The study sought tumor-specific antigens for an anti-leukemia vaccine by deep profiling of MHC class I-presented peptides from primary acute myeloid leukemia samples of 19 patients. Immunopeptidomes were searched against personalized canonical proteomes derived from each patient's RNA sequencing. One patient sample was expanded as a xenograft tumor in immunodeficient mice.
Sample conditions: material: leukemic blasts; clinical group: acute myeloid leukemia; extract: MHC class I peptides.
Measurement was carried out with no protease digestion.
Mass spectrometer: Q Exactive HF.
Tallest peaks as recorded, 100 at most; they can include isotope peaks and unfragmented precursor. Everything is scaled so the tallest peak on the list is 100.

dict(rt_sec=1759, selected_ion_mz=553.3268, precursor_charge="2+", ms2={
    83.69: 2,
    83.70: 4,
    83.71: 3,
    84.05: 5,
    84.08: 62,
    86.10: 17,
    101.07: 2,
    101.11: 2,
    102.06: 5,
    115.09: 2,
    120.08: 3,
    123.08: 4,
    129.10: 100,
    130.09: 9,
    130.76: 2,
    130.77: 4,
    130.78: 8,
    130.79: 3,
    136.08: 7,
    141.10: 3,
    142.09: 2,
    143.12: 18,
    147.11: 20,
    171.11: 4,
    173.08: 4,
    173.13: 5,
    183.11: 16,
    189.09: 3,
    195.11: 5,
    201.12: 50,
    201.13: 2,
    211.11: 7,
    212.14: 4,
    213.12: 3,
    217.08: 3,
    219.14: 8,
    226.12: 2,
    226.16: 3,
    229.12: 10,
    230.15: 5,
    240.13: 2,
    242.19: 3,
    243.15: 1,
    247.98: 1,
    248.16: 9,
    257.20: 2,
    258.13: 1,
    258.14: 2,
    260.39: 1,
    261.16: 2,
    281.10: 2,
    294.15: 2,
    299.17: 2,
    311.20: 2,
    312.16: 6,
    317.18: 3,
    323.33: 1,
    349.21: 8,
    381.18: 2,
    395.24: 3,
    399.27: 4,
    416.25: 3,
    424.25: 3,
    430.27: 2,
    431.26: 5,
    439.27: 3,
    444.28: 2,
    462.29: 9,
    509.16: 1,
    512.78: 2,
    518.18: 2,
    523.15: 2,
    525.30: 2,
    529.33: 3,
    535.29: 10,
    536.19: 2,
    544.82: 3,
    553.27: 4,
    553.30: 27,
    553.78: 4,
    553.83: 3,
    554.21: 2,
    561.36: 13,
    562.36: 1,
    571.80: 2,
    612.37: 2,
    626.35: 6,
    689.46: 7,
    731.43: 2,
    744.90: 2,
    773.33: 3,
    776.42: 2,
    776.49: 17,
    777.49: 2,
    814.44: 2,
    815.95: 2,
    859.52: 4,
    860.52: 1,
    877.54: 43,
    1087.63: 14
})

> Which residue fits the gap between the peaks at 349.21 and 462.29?
It works out to 113.08, which fits leucine or isoleucine (L/I) (residue mass 113.08).

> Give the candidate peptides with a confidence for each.
EVTSKVLTTK (secure, 99%)

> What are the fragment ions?
immonium E-H2O at 84.05, immonium K-NH3 at 84.08, immonium L/I at 86.10, immonium K at 101.11, a1 at 102.06, y1-H2O at 129.10, y1-NH3 at 130.09, y1 at 147.11, a2 at 201.12, b2-H2O at 211.11, b2 at 229.12, y2-H2O at 230.15, y2 at 248.16, int TSK-H2O at 299.17, b3-H2O at 312.16, int TSK at 317.18, y3 at 349.21, int VTSK at 416.25, y8-H2O²⁺ at 430.27, y8²⁺ at 439.27, y4-H2O at 444.28, y4 at 462.29, y5 at 561.36, y5 isotope at 562.36, b6-H2O at 626.35, y6 at 689.46, y7 at 776.49, y7 isotope at 777.49, y8-H2O at 859.52, y8-H2O isotope at 860.52, y8 at 877.54

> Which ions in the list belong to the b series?
b2.

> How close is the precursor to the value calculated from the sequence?
The error is 0.0 ppm relative to the theoretical m/z of 553.3268.